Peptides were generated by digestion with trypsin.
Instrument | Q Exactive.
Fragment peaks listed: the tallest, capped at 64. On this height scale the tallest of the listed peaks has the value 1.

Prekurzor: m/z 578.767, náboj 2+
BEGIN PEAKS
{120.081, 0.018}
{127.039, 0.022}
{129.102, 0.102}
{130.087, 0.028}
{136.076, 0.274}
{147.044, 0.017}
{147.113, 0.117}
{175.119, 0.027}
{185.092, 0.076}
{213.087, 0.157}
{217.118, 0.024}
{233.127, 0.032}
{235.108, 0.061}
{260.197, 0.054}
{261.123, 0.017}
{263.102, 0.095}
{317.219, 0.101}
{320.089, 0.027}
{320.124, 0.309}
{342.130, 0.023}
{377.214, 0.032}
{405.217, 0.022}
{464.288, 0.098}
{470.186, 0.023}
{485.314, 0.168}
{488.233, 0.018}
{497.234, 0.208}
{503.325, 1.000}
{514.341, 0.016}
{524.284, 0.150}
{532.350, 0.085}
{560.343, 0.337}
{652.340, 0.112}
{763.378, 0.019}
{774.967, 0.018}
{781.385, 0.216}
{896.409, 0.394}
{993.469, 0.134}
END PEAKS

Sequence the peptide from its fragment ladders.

A neutral mass of 1155.519 Da follows from the precursor at m/z 578.767 with charge 2+.

y series read C-terminus first; origin at water plus a proton (19.018):
y1 175.119: +156.101 = R
y3 377.214: +202.095 = possibly A + M, or C + V, or T + T (order not shown)
y4 524.284: +147.070 = F
y5 652.340: +128.056 = Q
y6 781.385: +129.045 = E
y7 896.409: +115.024 = D
y8 993.469: +97.060 = P
Whole peptide (MH+) minus the last y ion: 163.06 = Y

What the steps support is YPDEQF<gap 202.095>R; they leave the rest open.

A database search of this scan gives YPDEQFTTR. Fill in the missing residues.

TT accounts for the 202.095 gap (calc. 202.095).
Whole peptide: calculated 1155.520 Da, measured 1155.519.

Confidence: 99%
Fragment annotation: F immonium (120.08); Y immonium (136.08); y1 (175.12); a2 (233.13); b2 (261.12); int. PDE (342.13); y3 (377.21); int. PDEQ (470.19); y8-H2O^2 (488.23); y8^2 (497.23); y4 (524.28); y5 (652.34); y6-H2O (763.38); y6 (781.39); y7 (896.41); y8 (993.47)